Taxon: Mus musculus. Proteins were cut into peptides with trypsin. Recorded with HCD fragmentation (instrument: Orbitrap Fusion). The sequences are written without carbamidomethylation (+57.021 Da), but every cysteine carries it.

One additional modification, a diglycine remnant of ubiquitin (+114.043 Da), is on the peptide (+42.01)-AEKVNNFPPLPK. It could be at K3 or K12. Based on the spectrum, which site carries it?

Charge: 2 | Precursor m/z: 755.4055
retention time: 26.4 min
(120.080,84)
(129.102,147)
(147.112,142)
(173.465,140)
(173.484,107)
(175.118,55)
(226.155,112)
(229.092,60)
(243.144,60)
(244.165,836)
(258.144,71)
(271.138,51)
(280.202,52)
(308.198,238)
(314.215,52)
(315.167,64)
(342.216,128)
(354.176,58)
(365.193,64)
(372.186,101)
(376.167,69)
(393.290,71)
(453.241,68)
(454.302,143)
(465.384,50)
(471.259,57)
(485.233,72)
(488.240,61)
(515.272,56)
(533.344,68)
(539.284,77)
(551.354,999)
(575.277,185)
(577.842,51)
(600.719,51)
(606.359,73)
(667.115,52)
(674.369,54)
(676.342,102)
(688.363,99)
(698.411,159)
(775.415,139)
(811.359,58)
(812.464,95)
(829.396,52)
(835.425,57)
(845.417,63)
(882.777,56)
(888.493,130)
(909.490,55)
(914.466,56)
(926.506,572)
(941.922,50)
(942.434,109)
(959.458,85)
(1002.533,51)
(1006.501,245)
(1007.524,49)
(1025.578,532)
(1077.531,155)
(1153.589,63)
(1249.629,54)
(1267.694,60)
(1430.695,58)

The ions y2 at 244.165, y5 at 551.354 and y9 at 1025.578 fit K3 and not K12. It is on K3, making the peptide (+42.01)-AEK(+114.04)VNNFPPLPK.

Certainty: confident, 99%
Annotation:
ion	m/z
y1	147.112
y2	244.165
y4	454.302
y5	551.354
y6	698.411
y7	812.464
y8	926.506
y9	1025.578
b3	485.233
b7	959.458
y1-H2O	129.102
y2-H2O	226.155
y8-NH3	909.490
b7-NH3	942.434
b10-NH3	1249.629
internal NN	229.092
internal PPL	308.198
internal K(+114.04)V-CO	314.215
internal K(+114.04)V	342.216
internal EK(+114.04)-H2O	354.176
internal EK(+114.04)	372.186
internal EK(+114.04)V-H2O	453.241
internal EK(+114.04)V	471.259
imm(F)	120.080